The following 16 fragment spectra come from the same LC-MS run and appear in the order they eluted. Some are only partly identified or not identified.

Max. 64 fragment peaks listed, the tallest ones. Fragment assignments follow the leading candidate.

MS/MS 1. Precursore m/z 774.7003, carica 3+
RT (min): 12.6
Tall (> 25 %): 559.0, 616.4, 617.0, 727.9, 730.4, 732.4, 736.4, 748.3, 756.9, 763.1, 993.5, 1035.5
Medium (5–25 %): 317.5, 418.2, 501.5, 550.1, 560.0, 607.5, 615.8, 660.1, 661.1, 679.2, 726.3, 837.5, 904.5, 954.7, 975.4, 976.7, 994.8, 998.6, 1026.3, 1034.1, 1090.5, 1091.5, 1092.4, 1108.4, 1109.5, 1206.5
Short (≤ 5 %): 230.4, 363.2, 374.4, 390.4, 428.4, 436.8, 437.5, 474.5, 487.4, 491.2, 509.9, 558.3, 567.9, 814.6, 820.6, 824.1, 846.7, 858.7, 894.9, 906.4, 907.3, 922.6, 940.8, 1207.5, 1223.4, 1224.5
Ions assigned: 363.2 (y3 +STR) | 491.2 (y4 +Q) | 679.2 (y6 +TS) | 1091.5 (y10) | 1206.5 (y11 +D) | 904.5 (y14++ +K[TMT6plex]ED) | 418.2 (b2 +[TMT6plex]-ST) | 436.8 (b4++ +PK[TMT6plex]) | 501.5 (b5++ +E) | 559.0 (b6++ +D) | 616.4 (b7++ +D) | 660.1 (b8++ +S) | 748.3 (y7-H3PO4) | 906.4 (y9-H3PO4) | 993.5 (y10-H3PO4) | 1108.4 (y11-H3PO4) | 1223.4 (y12-H3PO4) | 954.7 (y16-H3PO4++) | 824.1 (b12-H3PO4++) | 975.4 (b15-H3PO4++) | 730.4 (b10-H2O++ or b10-NH3++) | 994.8 (y16-H2O++ or y16-NH3++) | 907.3 (y9-H3PO4 isotope) | 1092.4 (y10 isotope) | 1109.5 (y11-H3PO4 isotope) | 1207.5 (y11 isotope)
Peptide: [TMT6plex]-STPK[TMT6plex]EDDSSAS[Phospho]TSQSTR, 0.45; or [TMT6plex]-STPK[TMT6plex]EDDSS[Phospho]ASTSQSTR, 0.40
Too few site-determining ions to place the modification firmly.

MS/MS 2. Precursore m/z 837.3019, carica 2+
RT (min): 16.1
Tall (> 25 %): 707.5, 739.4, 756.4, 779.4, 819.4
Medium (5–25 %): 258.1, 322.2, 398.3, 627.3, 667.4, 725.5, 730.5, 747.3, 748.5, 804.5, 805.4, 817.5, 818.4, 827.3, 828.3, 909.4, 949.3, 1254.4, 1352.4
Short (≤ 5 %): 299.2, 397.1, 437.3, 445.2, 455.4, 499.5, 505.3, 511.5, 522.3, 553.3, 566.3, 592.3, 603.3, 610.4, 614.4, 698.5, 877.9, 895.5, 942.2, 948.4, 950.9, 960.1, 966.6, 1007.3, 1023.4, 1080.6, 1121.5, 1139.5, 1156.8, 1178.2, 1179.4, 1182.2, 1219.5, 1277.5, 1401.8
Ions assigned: 322.2 (y2 +M[Oxidation]R) | 437.3 (y3 +D) | 566.3 (y4 +E) | 667.4 (y5 +T) | 949.3 (y7 +S[Phospho]D) | 1121.5 (y9 +GD) | 1178.2 (y10 +G) | 397.1 (b1 +[TMT6plex]-S[Phospho]) | 553.3 (b3 +VG) | 725.5 (b5 +GD) | 1007.3 (b7 +S[Phospho]D) | 1352.4 (b10 +TED) | 966.6 (y8-H3PO4) | 1023.4 (y9-H3PO4) | 1080.6 (y10-H3PO4) | 398.3 (b2-H3PO4) | 455.4 (b3-H3PO4) | 592.3 (b4-H2O) | 627.3 (b5-H3PO4) | 707.5 (b5-H2O) | 909.4 (b7-H3PO4) | 1139.5 (b9-H3PO4) | 1254.4 (b10-H3PO4) | 828.3 (precursor-H2O++)
Peptide: [TMT6plex]-S[Phospho]VGGDS[Phospho]DTEDM[Oxidation]R, 0.98

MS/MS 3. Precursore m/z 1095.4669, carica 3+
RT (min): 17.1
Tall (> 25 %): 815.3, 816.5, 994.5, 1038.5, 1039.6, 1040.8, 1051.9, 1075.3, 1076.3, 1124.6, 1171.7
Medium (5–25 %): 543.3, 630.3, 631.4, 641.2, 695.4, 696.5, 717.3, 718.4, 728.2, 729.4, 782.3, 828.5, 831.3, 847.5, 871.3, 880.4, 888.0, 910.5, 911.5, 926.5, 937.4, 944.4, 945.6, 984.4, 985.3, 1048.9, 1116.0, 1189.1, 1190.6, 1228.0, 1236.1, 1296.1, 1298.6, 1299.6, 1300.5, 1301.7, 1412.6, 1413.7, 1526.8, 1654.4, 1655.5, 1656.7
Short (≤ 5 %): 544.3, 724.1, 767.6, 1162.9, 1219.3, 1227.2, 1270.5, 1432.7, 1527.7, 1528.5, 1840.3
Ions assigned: 641.2 (y6) | 728.2 (y7 +S) | 815.3 (y8 +S) | 944.4 (y9 +E) | 937.4 (y17++) | 695.4 (b4) | 782.3 (b5 +S) | 910.5 (b6 +Q) | 1038.5 (b7 +Q) | 1298.6 (b9 +PY) | 1412.6 (b10 +N) | 1526.8 (b11 +N) | 984.4 (b15++) | 1048.9 (b16++ +Q) | 543.3 (y6-H3PO4) | 630.3 (y7-H3PO4) | 717.3 (y8-H3PO4) | 926.5 (y9-H2O) | 1219.3 (y12-H3PO4) | 1299.6 (y12-H2O) | 888.0 (y17-H3PO4++) | 847.5 (b13-H2O++) | 544.3 (y6-H3PO4 isotope) | 696.5 (b4 isotope) | 911.5 (b6 isotope) | 1039.6 (b7 isotope) | 1300.5 (y12-H2O isotope) | 1413.7 (b10 isotope) | 1527.7 (b11 isotope)
Peptide: [TMT6plex]-QSSYSQQPYNNQGQQQNMESSGS[Phospho]QGGR, 0.85; or [TMT6plex]-QSSYSQQPYNNQGQQQNMESS[Phospho]GSQGGR, 0.10
Too few site-determining ions to place the modification firmly.

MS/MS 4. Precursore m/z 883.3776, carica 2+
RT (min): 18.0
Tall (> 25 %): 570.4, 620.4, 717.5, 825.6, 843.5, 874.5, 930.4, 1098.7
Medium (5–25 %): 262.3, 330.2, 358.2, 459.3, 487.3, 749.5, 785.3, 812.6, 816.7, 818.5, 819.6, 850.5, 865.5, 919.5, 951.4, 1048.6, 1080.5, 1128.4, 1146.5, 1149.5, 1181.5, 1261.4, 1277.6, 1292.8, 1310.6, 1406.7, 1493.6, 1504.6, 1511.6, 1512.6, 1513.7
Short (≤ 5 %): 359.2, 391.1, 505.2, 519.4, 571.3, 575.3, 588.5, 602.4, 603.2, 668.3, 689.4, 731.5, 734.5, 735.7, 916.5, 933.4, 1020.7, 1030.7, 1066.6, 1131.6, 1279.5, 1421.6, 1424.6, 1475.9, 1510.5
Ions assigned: 262.3 (y2 +SR) | 391.1 (y3 +E) | 519.4 (y4 +Q) | 620.4 (y5 +T) | 749.5 (y6 +E) | 916.5 (y7 +S[Phospho]) | 1279.5 (y10 +TFD) | 358.2 (b1 +[TMT6plex]-Q) | 487.3 (b2 +E) | 588.5 (b3 +T) | 850.5 (b5 +FD) | 1146.5 (b7 +S[Phospho]E) | 1504.6 (b10 +TQE) | 602.4 (y5-H2O) | 731.5 (y6-H2O) | 818.5 (y7-H3PO4) | 933.4 (y8-H3PO4) | 1080.5 (y9-H3PO4) | 1181.5 (y10-H3PO4) | 1310.6 (y11-H3PO4) | 570.4 (b3-H2O) | 717.5 (b4-H2O) | 919.5 (b6-H3PO4) | 1048.6 (b7-H3PO4) | 1149.5 (b8-H3PO4) | 1277.6 (b9-H3PO4) | 1406.7 (b10-H3PO4) | 330.2 (a1) | 459.3 (a2) | 874.5 (precursor-H2O++) | 359.2 (b1 isotope) | 819.6 (y7-H3PO4 isotope)
Peptide: [TMT6plex]-QETFDS[Phospho]ETQESR, 0.95

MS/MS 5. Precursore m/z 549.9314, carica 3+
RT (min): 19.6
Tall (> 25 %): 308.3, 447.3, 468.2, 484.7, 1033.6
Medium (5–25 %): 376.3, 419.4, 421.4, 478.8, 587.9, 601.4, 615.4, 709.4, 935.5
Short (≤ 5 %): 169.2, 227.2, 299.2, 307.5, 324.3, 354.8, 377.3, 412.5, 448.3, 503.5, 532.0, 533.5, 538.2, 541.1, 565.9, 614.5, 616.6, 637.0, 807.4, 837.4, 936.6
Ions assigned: 376.3 (y1 +K[TMT6plex]) | 447.3 (y2 +A) | 615.4 (y4 +PA) | 308.3 (y4++) | 421.4 (y6++ +PE) | 807.4 (b5) | 565.9 (b8++ +PEP) | 601.4 (b9++ +A) | 637.0 (b10++ +A) | 484.7 (y8-H3PO4++) | 709.4 (b5-H3PO4) | 935.5 (b7-H3PO4) | 587.9 (b10-H3PO4++) | 468.2 (a2) | 377.3 (y1 isotope) | 448.3 (y2 isotope) | 616.6 (y4 isotope) | 936.6 (b7-H3PO4 isotope)
Peptide: [TMT6plex]-S[Phospho]VSGS[Phospho]PEPAAK[TMT6plex], 0.45; or [TMT6plex]-SVS[Phospho]GS[Phospho]PEPAAK[TMT6plex], 0.40; or [TMT6plex]-S[Phospho]VS[Phospho]GSPEPAAK[TMT6plex], 0.15
Too few site-determining ions to place the modification firmly.

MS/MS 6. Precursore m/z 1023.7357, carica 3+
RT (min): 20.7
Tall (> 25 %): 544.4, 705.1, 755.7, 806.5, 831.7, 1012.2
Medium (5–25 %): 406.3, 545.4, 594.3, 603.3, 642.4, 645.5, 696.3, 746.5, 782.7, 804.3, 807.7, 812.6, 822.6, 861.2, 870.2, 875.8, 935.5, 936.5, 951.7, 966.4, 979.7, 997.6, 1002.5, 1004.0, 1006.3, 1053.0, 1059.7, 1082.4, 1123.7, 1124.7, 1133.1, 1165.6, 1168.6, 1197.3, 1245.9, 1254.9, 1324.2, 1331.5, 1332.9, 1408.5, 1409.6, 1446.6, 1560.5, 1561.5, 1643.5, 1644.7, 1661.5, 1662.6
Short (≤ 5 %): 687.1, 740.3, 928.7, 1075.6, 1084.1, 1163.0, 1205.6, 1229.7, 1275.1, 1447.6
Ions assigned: 406.3 (y4) | 594.3 (y6 +GM) | 806.5 (y8 +PD) | 935.5 (y9 +E) | 1082.4 (y10 +M[Oxidation]) | 1197.3 (y11 +D) | 1408.5 (y13 +PN) | 705.1 (y13++) | 755.7 (y14++ +T) | 812.6 (y15++ +N) | 870.2 (y16++ +D) | 951.7 (y17++ +Y) | 1165.6 (y21++) | 740.3 (b4) | 966.4 (b6 +PE) | 1168.6 (b8 +SD) | 1331.5 (b9 +Y) | 1446.6 (b10 +D) | 1560.5 (b11 +N) | 831.7 (b12++ +T) | 1332.9 (b21++) | 746.5 (y14-H2O++) | 642.4 (b4-H3PO4) | 782.7 (b12-H3PO4++) | 822.6 (b12-H2O++) | 1123.7 (b17-H2O++) | 1229.7 (b19-H2O++) | 807.7 (y8 isotope) | 936.5 (y9 isotope) | 1409.6 (y13 isotope) | 1447.6 (b10 isotope) | 1561.5 (b11 isotope)
Peptide: [TMT6plex]-QNS[Phospho]TPESDYDNTPNDM[Oxidation]EPDGMGSSR, 0.50; or [TMT6plex]-QNST[Phospho]PESDYDNTPNDM[Oxidation]EPDGMGSSR, 0.45
Too few site-determining ions to place the modification firmly.

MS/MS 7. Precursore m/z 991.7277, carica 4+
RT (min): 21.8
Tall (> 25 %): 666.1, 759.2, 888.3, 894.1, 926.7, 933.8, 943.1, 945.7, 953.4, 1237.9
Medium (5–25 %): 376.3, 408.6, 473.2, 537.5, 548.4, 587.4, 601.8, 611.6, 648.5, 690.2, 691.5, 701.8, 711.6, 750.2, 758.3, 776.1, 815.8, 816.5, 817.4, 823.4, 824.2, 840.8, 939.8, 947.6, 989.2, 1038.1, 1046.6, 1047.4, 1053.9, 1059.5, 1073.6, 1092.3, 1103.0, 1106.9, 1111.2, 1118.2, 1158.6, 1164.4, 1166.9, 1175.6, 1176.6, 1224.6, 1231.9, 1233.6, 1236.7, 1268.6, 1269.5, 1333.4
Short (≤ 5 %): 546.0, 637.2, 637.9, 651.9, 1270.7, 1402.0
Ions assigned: 376.3 (y1 +K[TMT6plex]) | 648.5 (y4 +GTN) | 611.6 (y7++ +SK[TMT6plex]E) | 711.6 (y9++ +AE) | 776.1 (y10++ +E) | 1038.1 (y14++) | 1224.6 (y17++ +EED) | 587.4 (b1 +[TMT6plex]-K[TMT6plex]) | 408.6 (b3++ +VE) | 1073.6 (b5 +EE) | 537.5 (b5++) | 666.1 (b7++ +QE) | 1402.0 (b8 +A) | 759.2 (b9++ +D) | 823.4 (b10++ +E) | 888.3 (b11++ +E) | 945.7 (b12++ +D) | 939.8 (y13-H3PO4++) | 1046.6 (y15-H3PO4++) | 1111.2 (y16-H3PO4++) | 1175.6 (y17-H3PO4++) | 1268.6 (y19-H3PO4++) | 1333.4 (y20-H3PO4++) | 926.7 (b4-H2O) | 1158.6 (b16-H3PO4++) | 473.2 (b4++ or y2-NH3)
Peptide: [TMT6plex]-K[TMT6plex]VEEEQEADEEDVS[Phospho]EEEAESK[TMT6plex]EGTNK[TMT6plex], 0.85; or [TMT6plex]-K[TMT6plex]VEEEQEADEEDVSEEEAES[Phospho]K[TMT6plex]EGTNK[TMT6plex], 0.10
Too few site-determining ions to place the modification firmly.

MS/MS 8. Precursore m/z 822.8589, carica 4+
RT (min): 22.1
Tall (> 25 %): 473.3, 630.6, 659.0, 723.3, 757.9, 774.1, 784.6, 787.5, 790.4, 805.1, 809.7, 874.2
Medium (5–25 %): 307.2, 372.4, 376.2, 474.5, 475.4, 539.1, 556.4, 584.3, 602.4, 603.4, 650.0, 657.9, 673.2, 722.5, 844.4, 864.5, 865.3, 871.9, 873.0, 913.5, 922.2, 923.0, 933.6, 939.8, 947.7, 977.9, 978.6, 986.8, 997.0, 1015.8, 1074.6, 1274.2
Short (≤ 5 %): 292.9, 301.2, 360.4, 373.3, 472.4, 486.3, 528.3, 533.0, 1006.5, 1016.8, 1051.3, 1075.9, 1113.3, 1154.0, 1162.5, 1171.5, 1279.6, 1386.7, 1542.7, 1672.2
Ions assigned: 376.2 (y1 +K[TMT6plex]) | 473.3 (y2 +P) | 602.4 (y3 +E) | 947.7 (y6 +DTE) | 630.6 (y10++) | 659.0 (y11++ +G) | 723.3 (y12++ +E) | 774.1 (y13++ +T) | 809.7 (y14++ +A) | 874.2 (y15++ +E) | 301.2 (b1 +[TMT6plex]-A) | 372.4 (b2 +A) | 556.4 (b4 +PS) | 1386.7 (b11) | 722.5 (b12++ +G) | 1542.7 (b13 +V) | 871.9 (b15++ +EA) | 922.2 (b16++ +T) | 986.8 (b17++ +E) | 1015.8 (b18++ +G) | 1171.5 (b22++) | 1279.6 (b24++ +DT) | 584.3 (y3-H2O) | 787.5 (b14-H3PO4++) | 913.5 (b16-H2O++) | 977.9 (b17-H2O++) | 1006.5 (b18-H2O++) | 528.3 (a4) | 865.3 (y15-H2O++ or y15-NH3++) | 373.3 (b2 isotope) | 474.5 (y2 isotope)
Peptide: [TMT6plex]-AAPSSEGDS[Phospho]C[Carbamidomethyl]DGVEATEGPGSADTEEPK[TMT6plex], 0.50; or [TMT6plex]-AAPSS[Phospho]EGDSC[Carbamidomethyl]DGVEATEGPGSADTEEPK[TMT6plex], 0.30; or [TMT6plex]-AAPS[Phospho]SEGDSC[Carbamidomethyl]DGVEATEGPGSADTEEPK[TMT6plex], 0.20
Too few site-determining ions to place the modification firmly.

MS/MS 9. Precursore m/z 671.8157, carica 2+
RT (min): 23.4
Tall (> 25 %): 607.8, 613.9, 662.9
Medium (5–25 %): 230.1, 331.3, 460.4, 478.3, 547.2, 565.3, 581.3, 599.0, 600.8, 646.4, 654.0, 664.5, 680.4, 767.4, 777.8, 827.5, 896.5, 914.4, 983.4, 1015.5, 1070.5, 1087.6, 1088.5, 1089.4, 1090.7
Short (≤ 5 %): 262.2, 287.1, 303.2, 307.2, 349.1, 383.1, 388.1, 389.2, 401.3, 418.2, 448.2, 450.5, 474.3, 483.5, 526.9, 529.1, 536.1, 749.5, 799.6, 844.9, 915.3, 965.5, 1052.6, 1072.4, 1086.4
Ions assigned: 262.2 (y2 +SR) | 349.1 (y3 +S) | 331.3 (b1 +[TMT6plex]-T) | 478.3 (b2 +F) | 565.3 (b3 +S) | 664.5 (b4 +V) | 827.5 (b5 +Y) | 418.2 (y4-H3PO4) | 581.3 (y5-H3PO4) | 680.4 (y6-H3PO4) | 767.4 (y7-H3PO4) | 914.4 (y8-H3PO4) | 460.4 (b2-H2O) | 547.2 (b3-H2O) | 646.4 (b4-H2O) | 896.5 (b6-H3PO4) | 983.4 (b7-H3PO4) | 1070.5 (b8-H3PO4) | 303.2 (a1) | 662.9 (precursor-H2O++) | 915.3 (y8-H3PO4 isotope)
Peptide: [TMT6plex]-TFSVYS[Phospho]SSR, 0.85; or [TMT6plex]-TFSVYSS[Phospho]SR, 0.10
Too few site-determining ions to place the modification firmly.

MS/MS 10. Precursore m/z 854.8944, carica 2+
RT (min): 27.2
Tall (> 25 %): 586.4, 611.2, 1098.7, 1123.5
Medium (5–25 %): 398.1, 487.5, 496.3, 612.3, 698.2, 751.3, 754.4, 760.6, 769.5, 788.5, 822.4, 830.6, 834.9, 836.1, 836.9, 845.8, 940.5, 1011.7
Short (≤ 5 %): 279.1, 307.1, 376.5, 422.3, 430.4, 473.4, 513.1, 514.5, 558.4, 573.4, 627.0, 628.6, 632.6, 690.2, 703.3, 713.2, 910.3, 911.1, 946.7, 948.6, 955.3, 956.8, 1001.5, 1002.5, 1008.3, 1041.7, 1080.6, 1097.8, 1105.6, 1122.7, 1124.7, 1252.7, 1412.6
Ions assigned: 611.2 (y5) | 698.2 (y6 +S) | 769.5 (y7 +A) | 955.3 (y9 +GE) | 1123.5 (y11 +PA) | 487.5 (b3 +[TMT6plex]-SLG) | 586.4 (b4 +V) | 754.4 (b6 +PA) | 940.5 (b8 +GE) | 1011.7 (b9 +A) | 1098.7 (b10 +S) | 1252.7 (b12 +PG) | 1412.6 (b13 +C[Carbamidomethyl]) | 496.3 (y4-H2O) | 513.1 (y5-H3PO4) | 751.3 (y7-H2O) | 1008.3 (y10-H2O) | 1105.6 (y11-H2O) | 1080.6 (b10-H2O) | 558.4 (a4) | 845.8 (precursor-H2O++) | 612.3 (y5 isotope)
Peptide: [TMT6plex]-SLGVPAGEASPGC[Carbamidomethyl]T[Phospho]P, 0.99

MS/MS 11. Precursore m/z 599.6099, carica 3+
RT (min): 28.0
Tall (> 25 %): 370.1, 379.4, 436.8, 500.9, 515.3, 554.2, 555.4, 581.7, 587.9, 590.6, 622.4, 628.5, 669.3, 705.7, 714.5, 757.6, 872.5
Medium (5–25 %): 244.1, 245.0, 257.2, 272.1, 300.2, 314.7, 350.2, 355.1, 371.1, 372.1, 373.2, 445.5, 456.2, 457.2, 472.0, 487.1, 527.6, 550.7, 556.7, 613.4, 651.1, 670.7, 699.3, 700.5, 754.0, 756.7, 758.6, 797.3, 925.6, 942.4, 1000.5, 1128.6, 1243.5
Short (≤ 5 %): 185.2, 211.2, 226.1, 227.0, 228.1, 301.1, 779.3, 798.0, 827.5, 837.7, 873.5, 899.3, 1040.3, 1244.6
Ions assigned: 370.1 (y3 +PSS[Phospho]) | 457.2 (y4 +S) | 554.2 (y5 +P) | 669.3 (y6 +D) | 797.3 (y7 +Q) | 1040.3 (y9 +DQ) | 515.3 (b3 +[TMT6plex]-ATL) | 628.5 (b4 +L) | 314.7 (b4++) | 757.6 (b5 +E) | 379.4 (b5++) | 872.5 (b6 +D) | 436.8 (b6++) | 1000.5 (b7 +Q) | 500.9 (b7++) | 1128.6 (b8 +Q) | 622.4 (b9++ +D) | 670.7 (b10++ +P) | 714.5 (b11++ +S) | 272.1 (y3-H3PO4) | 456.2 (y5-H3PO4) | 651.1 (y6-H2O) | 699.3 (y7-H3PO4) | 779.3 (y7-H2O) | 827.5 (y8-H3PO4) | 942.4 (y9-H3PO4) | 613.4 (b9-H2O++) | 754.0 (b12-H2O++) | 371.1 (y3 isotope) | 700.5 (y7-H3PO4 isotope) | 758.6 (b5 isotope) | 873.5 (b6 isotope)
Peptide: [TMT6plex]-ATLLEDQQDPSPSS[Phospho], 0.95

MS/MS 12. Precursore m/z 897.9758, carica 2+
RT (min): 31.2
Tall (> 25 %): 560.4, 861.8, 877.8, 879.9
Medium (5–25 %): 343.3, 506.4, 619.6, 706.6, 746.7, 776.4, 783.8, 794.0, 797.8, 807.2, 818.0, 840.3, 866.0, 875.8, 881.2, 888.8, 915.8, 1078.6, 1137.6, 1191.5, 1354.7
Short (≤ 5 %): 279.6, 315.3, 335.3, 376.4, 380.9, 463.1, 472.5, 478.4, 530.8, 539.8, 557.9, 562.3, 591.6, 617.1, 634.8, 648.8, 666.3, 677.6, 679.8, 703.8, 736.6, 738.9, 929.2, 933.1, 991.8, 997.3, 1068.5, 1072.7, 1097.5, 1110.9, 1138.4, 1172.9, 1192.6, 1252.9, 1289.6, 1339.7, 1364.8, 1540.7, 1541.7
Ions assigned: 376.4 (y1 +K[TMT6plex]) | 560.4 (y3 +PS) | 343.3 (b1 +[TMT6plex]-I) | 506.4 (b2 +Y) | 619.6 (b3 +I) | 706.6 (b4 +S) | 1068.5 (b7 +NTF) | 776.4 (y5-H3PO4) | 877.8 (y6-H3PO4) | 991.8 (y7-H3PO4) | 1078.6 (y8-H3PO4) | 1354.7 (y10-H3PO4) | 1137.6 (b8-H3PO4) | 315.3 (a1) | 478.4 (a2) | 888.8 (precursor-H2O++) | 1138.4 (b8-H3PO4 isotope)
Peptide: [TMT6plex]-IYISNTFS[Phospho]PSK[TMT6plex], 0.95

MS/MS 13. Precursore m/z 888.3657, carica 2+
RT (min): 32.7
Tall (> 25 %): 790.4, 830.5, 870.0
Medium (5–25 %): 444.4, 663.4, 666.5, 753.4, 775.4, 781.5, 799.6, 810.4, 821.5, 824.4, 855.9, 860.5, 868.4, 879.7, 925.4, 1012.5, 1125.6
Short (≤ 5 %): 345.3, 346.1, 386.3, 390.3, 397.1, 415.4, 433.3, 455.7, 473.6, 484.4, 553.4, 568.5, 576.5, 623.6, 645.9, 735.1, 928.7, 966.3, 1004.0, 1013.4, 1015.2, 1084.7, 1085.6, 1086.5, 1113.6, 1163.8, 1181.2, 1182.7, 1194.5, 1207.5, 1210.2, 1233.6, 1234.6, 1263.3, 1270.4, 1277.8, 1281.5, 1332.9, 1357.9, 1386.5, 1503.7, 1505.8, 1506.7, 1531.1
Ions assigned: 390.3 (y3 +SQR) | 576.5 (y4 +W) | 663.4 (y5 +S) | 810.4 (y6 +F) | 925.4 (y7 +D) | 1012.5 (y8 +S) | 1125.6 (y9 +L) | 966.3 (b6) | 1113.6 (b7 +F) | 1386.5 (b9 +SW) | 386.3 (b2-H3PO4) | 553.4 (b3-H3PO4) | 666.5 (b4-H3PO4) | 753.4 (b5-H3PO4) | 868.4 (b6-H3PO4) | 1503.7 (b11-H3PO4) | 879.7 (precursor-H2O++) | 1013.4 (y8 isotope)
Peptide: [TMT6plex]-S[Phospho]SS[Phospho]LSDFSWSQR, 0.85; or [TMT6plex]-SS[Phospho]S[Phospho]LSDFSWSQR, 0.10
Too few site-determining ions to place the modification firmly.

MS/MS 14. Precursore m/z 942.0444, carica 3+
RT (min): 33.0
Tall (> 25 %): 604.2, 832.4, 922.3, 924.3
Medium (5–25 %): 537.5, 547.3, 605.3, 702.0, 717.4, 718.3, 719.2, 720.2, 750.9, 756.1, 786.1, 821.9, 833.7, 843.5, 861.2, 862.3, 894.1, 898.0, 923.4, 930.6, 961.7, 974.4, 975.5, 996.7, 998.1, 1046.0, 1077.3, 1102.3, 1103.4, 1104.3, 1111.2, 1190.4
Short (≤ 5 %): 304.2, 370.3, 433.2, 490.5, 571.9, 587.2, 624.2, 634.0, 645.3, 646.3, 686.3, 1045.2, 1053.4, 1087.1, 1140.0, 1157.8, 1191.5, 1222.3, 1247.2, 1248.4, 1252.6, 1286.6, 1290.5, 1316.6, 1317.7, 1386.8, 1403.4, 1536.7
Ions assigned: 304.2 (y2 +ER) | 433.2 (y3 +E) | 547.3 (y4 +N) | 604.2 (y5 +G) | 717.4 (y6 +L) | 832.4 (y7 +D) | 974.4 (y9 +AA) | 1103.4 (y10 +E) | 645.3 (y11++ +W) | 1077.3 (b7) | 1190.4 (b8 +L) | 861.2 (b13++) | 961.7 (b15++ +EA) | 996.7 (b16++ +A) | 587.2 (y5-NH3) | 370.3 (b2-H3PO4) | 605.3 (y5 isotope) | 718.3 (y6 isotope) | 975.5 (y9 isotope) | 1104.3 (y10 isotope) | 1191.5 (b8 isotope)
Peptide: [TMT6plex]-S[Phospho]AS[Phospho]PDDDLGSSNWEAADLGNEER, 0.99

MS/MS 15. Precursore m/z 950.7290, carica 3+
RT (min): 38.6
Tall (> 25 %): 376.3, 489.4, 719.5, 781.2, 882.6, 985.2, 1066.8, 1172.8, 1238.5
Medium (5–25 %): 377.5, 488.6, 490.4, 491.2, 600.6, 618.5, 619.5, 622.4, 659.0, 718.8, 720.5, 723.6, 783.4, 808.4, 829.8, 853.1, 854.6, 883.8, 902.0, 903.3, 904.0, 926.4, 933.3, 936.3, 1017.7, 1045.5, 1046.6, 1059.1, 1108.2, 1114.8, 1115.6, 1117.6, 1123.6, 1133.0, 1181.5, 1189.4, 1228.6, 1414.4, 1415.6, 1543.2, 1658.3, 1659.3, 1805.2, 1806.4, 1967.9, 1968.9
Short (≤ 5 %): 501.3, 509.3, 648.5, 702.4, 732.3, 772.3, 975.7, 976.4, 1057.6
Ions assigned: 376.3 (y1 +K[TMT6plex]) | 489.4 (y2 +I) | 618.5 (y3 +E) | 719.5 (y4 +T) | 882.6 (y5 +Y) | 1045.5 (y6 +Y) | 718.8 (y9++ +EDF) | 501.3 (b3 +[TMT6plex]-VGD) | 1228.6 (b8) | 1414.4 (b10 +GE) | 772.3 (b11++ +E) | 829.8 (b12++ +D) | 903.3 (b13++ +F) | 985.2 (b14++ +Y) | 1066.8 (b15++ +Y) | 1181.5 (b17++ +TE) | 659.0 (b10-H3PO4++) | 723.6 (b11-H3PO4++) | 781.2 (b12-H3PO4++) | 854.6 (b13-H3PO4++) | 936.3 (b14-H3PO4++) | 1017.7 (b15-H3PO4++) | 1057.6 (b15-H2O++) | 1108.2 (b16-H2O++) | 1189.4 (b18-H3PO4++) | 377.5 (y1 isotope) | 490.4 (y2 isotope) | 619.5 (y3 isotope) | 720.5 (y4 isotope) | 883.8 (y5 isotope) | 1046.6 (y6 isotope)
Peptide: [TMT6plex]-VGDS[Phospho]DYS[Phospho]DGEEDFYYTEIK[TMT6plex], 0.65; or [TMT6plex]-VGDS[Phospho]DY[Phospho]SDGEEDFYYTEIK[TMT6plex], 0.15; or [TMT6plex]-VGDSDY[Phospho]S[Phospho]DGEEDFYYTEIK[TMT6plex], 0.15
Too few site-determining ions to place the modification firmly.

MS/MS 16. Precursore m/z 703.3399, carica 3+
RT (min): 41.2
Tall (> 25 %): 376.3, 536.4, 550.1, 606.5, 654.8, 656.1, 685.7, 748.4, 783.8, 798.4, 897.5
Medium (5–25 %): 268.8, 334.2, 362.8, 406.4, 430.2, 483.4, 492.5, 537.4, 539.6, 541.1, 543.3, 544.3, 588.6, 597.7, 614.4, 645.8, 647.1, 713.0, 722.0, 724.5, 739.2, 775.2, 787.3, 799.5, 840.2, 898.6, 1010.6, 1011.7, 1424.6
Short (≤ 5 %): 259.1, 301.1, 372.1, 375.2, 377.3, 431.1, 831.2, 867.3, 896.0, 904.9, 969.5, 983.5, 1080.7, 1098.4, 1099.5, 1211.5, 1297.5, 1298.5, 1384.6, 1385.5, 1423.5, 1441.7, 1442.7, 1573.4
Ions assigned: 376.3 (y1 +K[TMT6plex]) | 614.4 (y3 +T[Phospho]G) | 550.1 (y7++) | 606.5 (y8++ +L) | 656.1 (y9++ +V) | 713.0 (y10++ +N) | 798.4 (b4) | 897.5 (b5 +V) | 1010.6 (b6 +L) | 983.5 (y6-H2O) | 492.5 (y6-H2O++) | 647.1 (y9-H2O++) | 377.3 (y1 isotope) | 799.5 (b4 isotope) | 898.6 (b5 isotope)
Peptide: [TMT6plex]-Y[Phospho]NPNVLPVQC[Carbamidomethyl]T[Phospho]GK[TMT6plex], 0.90

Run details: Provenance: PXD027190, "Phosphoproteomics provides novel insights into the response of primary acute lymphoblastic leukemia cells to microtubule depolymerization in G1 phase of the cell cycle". The sample was obtained from Homo sapiens. The study asks which protein expression and phosphorylation changes follow microtubule depolymerization by vincristine in G1-phase primary acute lymphoblastic leukemia cells. Elutriated G1 cells were treated with vehicle or vincristine for 12 h, with or without palbociclib pretreatment to block death induction, in biological triplicate and measured by TMT-multiplexed phosphoproteomics and total proteomics. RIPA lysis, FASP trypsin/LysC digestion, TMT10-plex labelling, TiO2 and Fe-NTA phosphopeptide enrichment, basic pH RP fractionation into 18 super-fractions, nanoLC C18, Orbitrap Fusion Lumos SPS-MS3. Cleavage enzyme: trypsin. The peptides were measured on Orbitrap Fusion Lumos. Fragments were measured at unit resolution, so match them within 0.5 m/z.